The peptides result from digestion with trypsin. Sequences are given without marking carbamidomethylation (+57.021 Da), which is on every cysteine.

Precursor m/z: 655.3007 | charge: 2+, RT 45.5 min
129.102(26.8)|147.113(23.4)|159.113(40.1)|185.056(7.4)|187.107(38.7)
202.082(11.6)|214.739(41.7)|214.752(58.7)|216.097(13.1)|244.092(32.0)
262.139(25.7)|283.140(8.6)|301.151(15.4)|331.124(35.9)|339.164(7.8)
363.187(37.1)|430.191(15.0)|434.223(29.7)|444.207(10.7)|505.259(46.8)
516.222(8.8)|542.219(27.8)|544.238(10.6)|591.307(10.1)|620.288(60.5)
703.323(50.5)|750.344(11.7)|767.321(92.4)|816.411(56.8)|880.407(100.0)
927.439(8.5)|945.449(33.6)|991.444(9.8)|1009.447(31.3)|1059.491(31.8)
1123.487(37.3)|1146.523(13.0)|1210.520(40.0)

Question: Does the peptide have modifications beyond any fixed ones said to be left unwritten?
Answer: Yes. To be listed: oxidation on M6.

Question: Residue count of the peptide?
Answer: Peptide length = 12 residues.

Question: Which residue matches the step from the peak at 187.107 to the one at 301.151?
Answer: The match is asparagine (N): gap 114.044, residue mass 114.043.

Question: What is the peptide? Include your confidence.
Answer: VSNELM[Oxidation]DAATDK [99%]

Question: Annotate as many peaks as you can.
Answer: 129.102 [y1-H2O+] | 147.113 [y1+] | 159.113 [a2+] | 187.107 [b2+] | 202.082 [int SN] | 216.097 [int NE-CO] | 244.092 [int NE] | 262.139 [y2+] | 283.140 [b3-H2O+] | 301.151 [b3+] | 331.124 [int SNE] | 363.187 [y3+] | 430.191 [b4+] | 434.223 [y4+] | 444.207 [int SNEL] | 505.259 [y5+] | 620.288 [y6+] | 703.323 [y7-CH4SO+] | 767.321 [y7+] | 816.411 [y8-CH4SO+] | 880.407 [y8+] | 945.449 [y9-CH4SO+] | 991.444 [y9-H2O+] | 1009.447 [y9+] | 1059.491 [y10-CH4SO+] | 1123.487 [y10+] | 1146.523 [y11-CH4SO+] | 1210.520 [y11+]